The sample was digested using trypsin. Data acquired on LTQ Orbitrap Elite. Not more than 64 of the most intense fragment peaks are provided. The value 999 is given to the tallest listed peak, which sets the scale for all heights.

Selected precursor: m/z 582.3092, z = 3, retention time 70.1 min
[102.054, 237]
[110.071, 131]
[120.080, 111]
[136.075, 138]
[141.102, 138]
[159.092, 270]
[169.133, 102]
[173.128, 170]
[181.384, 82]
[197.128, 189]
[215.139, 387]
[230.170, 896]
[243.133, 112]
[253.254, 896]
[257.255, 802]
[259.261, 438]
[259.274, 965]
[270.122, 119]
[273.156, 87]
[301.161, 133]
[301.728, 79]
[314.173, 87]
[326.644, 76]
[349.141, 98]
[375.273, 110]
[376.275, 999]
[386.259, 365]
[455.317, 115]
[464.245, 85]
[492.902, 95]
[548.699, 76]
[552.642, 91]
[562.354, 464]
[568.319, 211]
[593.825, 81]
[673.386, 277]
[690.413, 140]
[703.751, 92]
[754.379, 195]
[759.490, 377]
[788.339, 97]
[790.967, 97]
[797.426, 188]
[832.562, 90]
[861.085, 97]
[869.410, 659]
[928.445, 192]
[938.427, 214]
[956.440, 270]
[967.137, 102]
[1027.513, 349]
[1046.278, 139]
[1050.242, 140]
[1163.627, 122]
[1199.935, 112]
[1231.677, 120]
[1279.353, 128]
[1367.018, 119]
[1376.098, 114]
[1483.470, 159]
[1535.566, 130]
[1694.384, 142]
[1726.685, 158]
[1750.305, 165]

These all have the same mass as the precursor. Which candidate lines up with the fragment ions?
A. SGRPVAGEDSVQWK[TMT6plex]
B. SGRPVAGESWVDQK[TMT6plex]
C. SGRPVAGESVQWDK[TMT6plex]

SGRPVAGEDSVQWK[TMT6plex], labeled A.

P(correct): 0.99
Peak annotations:
* 102.054 = immonium E
* 159.092 = immonium W
* 230.170 = intact tag
* 301.161 = b3
* 376.275 = y1
* 562.354 = y2
* 568.319 = b6
* 673.386 = y3-NH3
* 690.413 = y3
* 754.379 = b8
* 869.410 = b9
* 928.445 = a10
* 938.427 = b10-H2O
* 956.440 = b10